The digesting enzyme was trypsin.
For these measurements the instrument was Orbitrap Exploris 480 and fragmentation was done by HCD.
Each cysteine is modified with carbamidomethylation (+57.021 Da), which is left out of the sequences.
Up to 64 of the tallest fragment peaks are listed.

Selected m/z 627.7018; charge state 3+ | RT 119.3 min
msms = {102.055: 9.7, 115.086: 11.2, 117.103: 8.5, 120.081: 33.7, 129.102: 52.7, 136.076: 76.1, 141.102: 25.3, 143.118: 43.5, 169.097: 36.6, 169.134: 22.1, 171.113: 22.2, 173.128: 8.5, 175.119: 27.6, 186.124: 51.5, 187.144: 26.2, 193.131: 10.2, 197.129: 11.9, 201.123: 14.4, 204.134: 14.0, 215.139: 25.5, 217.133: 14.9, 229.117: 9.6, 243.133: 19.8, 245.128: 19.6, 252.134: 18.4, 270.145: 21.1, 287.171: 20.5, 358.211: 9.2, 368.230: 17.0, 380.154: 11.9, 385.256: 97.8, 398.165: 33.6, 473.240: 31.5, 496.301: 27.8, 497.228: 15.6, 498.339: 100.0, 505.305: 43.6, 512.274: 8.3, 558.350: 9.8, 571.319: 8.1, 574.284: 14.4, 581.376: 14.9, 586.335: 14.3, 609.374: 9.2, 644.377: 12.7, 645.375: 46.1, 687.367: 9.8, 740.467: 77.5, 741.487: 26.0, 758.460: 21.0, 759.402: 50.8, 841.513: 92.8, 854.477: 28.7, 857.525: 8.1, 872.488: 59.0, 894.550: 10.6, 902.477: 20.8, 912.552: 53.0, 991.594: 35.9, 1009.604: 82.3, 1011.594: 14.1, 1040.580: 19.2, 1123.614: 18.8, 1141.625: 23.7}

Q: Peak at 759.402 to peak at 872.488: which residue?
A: The two peaks differ by 113.086; this matches leucine or isoleucine (L/I), residue mass 113.084.

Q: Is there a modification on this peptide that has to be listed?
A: Modifications to report: none.

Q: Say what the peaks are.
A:
m/z 102.055: imm. E
m/z 120.081: imm. F
m/z 169.097: b2-NH3+
m/z 175.119: y1+
m/z 186.124: b2+
m/z 187.144: int. TL-CO
m/z 193.131: y3++
m/z 197.129: int. TL-H2O
m/z 201.123: int. LD-CO
m/z 215.139: int. TL
m/z 217.133: int. PF-CO
m/z 229.117: int. LD
m/z 243.133: int. LE
m/z 245.128: int. PF
m/z 270.145: b3-NH3+
m/z 287.171: b3+
m/z 358.211: int. PFL
m/z 368.230: y3-NH3+
m/z 385.256: y3+
m/z 473.240: int. PFLD
m/z 496.301: y9-H2O++
m/z 498.339: y4+
m/z 505.305: y9++
m/z 512.274: b10-NH3++
m/z 571.319: b11++
m/z 609.374: y5-H2O+
m/z 644.377: b6+
m/z 740.467: y6+
m/z 759.402: b7+
m/z 841.513: y7+
m/z 854.477: b8-H2O+
m/z 872.488: b8+
m/z 912.552: y8+
m/z 991.594: y9-H2O+
m/z 1009.604: y9+
m/z 1040.580: b10+
m/z 1123.614: b11-H2O+
m/z 1141.625: b11+

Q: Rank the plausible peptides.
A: GKTPFLDLPATLELPLR
Confidence: very high

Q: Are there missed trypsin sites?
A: Yes; the enzyme missed 1, after K2.

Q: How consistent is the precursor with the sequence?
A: The error is +3.4 ppm relative to the theoretical m/z of 627.6997.

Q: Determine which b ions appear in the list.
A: b2, b3, b6, b7, b8, b10 and b11.